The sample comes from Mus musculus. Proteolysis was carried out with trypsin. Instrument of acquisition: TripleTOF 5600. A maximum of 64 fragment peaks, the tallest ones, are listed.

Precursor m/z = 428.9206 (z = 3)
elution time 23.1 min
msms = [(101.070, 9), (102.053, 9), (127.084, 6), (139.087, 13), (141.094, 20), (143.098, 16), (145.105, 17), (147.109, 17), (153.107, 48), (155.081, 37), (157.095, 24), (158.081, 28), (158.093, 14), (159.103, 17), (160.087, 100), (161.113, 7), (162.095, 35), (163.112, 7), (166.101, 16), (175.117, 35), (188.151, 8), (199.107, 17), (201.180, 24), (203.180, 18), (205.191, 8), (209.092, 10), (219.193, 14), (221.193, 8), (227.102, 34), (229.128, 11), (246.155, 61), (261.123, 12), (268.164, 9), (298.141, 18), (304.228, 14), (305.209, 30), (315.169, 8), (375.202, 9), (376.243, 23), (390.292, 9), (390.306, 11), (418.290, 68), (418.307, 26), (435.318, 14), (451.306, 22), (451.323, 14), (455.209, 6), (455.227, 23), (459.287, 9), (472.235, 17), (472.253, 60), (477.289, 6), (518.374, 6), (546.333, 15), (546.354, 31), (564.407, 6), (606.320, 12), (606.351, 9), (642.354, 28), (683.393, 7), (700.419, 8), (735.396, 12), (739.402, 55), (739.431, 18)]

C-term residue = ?
Arginine, symbol R.

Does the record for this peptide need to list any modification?
Yes, namely an iTRAQ 8-plex tag on the N-terminus.

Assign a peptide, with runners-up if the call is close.
[iTRAQ8plex]-LQPGLPEAR (0.99)

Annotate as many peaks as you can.
- 101.070: imm. Q
- 158.093: y1-NH3
- 175.117: y1
- 229.128: y2-NH3
- 246.155: y2
- 268.164: internal PGL
- 298.141: internal PEA
- 305.209: tag ion
- 375.202: y3
- 390.306: a1
- 418.290: b1
- 455.227: y4-NH3
- 472.253: y4
- 546.354: b2
- 642.354: y6
- 683.393: b4-NH3
- 700.419: b4
- 739.402: y7

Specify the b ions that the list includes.
b1, b2 and b4.

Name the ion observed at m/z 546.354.
Peak m/z 546.354 -> b2: the first 2 residues (LQ), charge 1+.

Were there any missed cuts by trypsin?
Missed cleavages: none.